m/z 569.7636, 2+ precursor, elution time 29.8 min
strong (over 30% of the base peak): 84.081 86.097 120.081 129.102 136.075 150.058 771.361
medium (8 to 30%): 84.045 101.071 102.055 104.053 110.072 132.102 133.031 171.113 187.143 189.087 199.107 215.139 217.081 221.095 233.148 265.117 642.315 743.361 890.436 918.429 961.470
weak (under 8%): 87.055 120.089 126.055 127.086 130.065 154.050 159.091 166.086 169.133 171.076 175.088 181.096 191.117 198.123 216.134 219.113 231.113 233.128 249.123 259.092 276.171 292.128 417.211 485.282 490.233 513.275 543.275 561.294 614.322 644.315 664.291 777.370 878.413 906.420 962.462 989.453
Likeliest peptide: RENIEEFAM
Match confidence: 0.99
Lower-ranked matches: none found
Monoisotopic mass: 1137.5125 Da; Error: +0.2 ppm; Explained intensity: 53%; Bond coverage: 5 of 8; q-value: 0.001; Organism: Homo sapiens; Observed mass: 1137.513 Da; Stretches of unproven order: R1-I4
Fragment ions:
84.045: immonium E-H2O
86.097: immonium L/I
87.055: immonium N
102.055: immonium E
104.053: immonium M
120.081: immonium F
150.058: y1
191.117: int(FA-CO)
219.113: int(FA)
221.095: y2
259.092: int(EE)
485.282: a4
513.275: b4
614.322: a5
642.315: b5
743.361: a6
771.361: b6
890.436: a7
918.429: b7
961.470: a8
989.453: b8

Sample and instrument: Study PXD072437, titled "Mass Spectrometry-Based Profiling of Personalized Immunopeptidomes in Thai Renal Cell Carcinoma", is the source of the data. Organism(s): Homo sapiens. Conditions of this sample: material: kidney tumour tissue; clinical group: renal cell carcinoma; extract: HLA class I immunopeptides (W6/32 immunoprecipitation); fraction: 4. Digestion protocol: none (no protease). Instrument of acquisition: Q Exactive HF.